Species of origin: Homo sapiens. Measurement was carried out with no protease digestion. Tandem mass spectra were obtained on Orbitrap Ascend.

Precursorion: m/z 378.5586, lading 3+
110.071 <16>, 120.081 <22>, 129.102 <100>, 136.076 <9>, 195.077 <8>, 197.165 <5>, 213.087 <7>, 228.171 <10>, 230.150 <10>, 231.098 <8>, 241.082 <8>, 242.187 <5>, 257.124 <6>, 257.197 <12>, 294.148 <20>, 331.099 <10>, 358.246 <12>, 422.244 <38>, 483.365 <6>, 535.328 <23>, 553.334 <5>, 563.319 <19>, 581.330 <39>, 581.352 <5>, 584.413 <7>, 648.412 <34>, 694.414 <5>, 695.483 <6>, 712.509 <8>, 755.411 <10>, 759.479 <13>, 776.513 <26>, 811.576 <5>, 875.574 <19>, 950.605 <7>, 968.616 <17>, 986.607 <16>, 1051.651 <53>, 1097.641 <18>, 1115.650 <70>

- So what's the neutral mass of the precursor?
  1132.654 Da. Working: subtract the proton mass 1.00728 from the m/z, then multiply by 3.

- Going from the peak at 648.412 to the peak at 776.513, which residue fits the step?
  Subtraction gives 128.101, which matches the residue mass of lysine (K) (128.095).

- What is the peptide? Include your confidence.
  #1 EEVKLIKKM[Oxidation] [99%]

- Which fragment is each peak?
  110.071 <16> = ?, 120.081 <22> = ?, 129.102 <100> = ?, 136.076 <9> = ?, 195.077 <8> = ?, 197.165 <5> = ?, 213.087 <7> = ?, 228.171 <10> = ?, 230.150 <10> = y2-CH4SO+, 231.098 <8> = a2+, 241.082 <8> = b2-H2O+, 242.187 <5> = ?, 257.124 <6> = ?, 257.197 <12> = ?, 294.148 <20> = y2+, 331.099 <10> = ?, 358.246 <12> = y3-CH4SO+, 422.244 <38> = y3+, 483.365 <6> = internal-KLIK, 535.328 <23> = y4+, 553.334 <5> = ?, 563.319 <19> = ?, 581.330 <39> = b5-H2O+, 581.352 <5> = ?, 584.413 <7> = y5-CH4SO+, 648.412 <34> = y5+, 694.414 <5> = b6-H2O+, 695.483 <6> = ?, 712.509 <8> = y6-CH4SO+, 755.411 <10> = ?, 759.479 <13> = y6-NH3+, 776.513 <26> = y6+, 811.576 <5> = y7-CH4SO+, 875.574 <19> = y7+, 950.605 <7> = b8-H2O+, 968.616 <17> = b8+, 986.607 <16> = y8-H2O+, 1051.651 <53> = ?, 1097.641 <18> = ?, 1115.650 <70> = ?

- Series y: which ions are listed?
  y2, y3, y4, y5, y6 and y7.

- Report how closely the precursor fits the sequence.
  Referenced to the computed m/z of 378.5581, the error is +1.2 ppm.

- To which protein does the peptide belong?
  Ferritin light chain (FTL, P02792), residues 137 to 145.